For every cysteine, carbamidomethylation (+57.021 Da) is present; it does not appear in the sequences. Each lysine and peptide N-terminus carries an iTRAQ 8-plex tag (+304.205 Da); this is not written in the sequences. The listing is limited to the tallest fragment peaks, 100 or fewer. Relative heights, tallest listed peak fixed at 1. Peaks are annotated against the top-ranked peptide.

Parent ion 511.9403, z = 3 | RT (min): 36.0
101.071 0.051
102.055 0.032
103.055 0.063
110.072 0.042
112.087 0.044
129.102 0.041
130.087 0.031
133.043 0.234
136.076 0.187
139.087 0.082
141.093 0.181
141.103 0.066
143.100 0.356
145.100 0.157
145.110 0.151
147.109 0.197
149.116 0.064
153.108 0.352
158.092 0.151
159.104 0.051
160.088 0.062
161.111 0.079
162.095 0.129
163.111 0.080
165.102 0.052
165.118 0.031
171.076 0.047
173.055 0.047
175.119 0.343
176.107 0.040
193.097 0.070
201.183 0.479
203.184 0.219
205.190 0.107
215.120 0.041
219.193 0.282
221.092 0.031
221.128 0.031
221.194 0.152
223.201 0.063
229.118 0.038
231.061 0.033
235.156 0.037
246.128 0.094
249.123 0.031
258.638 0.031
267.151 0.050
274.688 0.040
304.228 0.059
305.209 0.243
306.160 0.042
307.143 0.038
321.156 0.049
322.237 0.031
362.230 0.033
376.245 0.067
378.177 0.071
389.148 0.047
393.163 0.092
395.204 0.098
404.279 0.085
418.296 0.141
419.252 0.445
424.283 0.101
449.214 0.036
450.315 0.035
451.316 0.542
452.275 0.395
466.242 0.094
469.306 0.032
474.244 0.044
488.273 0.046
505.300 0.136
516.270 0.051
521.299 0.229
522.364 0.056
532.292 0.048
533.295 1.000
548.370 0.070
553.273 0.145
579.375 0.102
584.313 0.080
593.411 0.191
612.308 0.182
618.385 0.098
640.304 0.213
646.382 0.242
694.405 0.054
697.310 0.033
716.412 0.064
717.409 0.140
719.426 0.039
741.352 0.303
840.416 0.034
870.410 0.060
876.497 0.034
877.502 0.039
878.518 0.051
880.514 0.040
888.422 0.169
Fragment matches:
533.295 → b2
419.252 → b1
175.119 → y1
741.352 → y7
646.382 → b3
640.304 → y6
136.076 → immonium Y
888.422 → y8
158.092 → y1-NH3
553.273 → y5
505.300 → a2
618.385 → a3
395.204 → y3
466.242 → y4
378.177 → y3-NH3
870.410 → y8-H2O
516.270 → b2-NH3
321.156 → y2-NH3
112.087 → immonium R-NH3
449.214 → y4-NH3
ID: NNLFTSSAGYR - highly likely, 90%
Modified residues: only the fixed ones; Precursor mass error: +6.6 ppm; Cleavages seen: 9 of 10; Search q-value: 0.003; Taxon: Homo sapiens; Order taken from the database: G9-Y10

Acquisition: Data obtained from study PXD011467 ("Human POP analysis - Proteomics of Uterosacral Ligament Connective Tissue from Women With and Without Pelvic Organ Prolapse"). The sample was prepared from Homo sapiens. Protease used: trypsin. The instrument used was Q Exactive.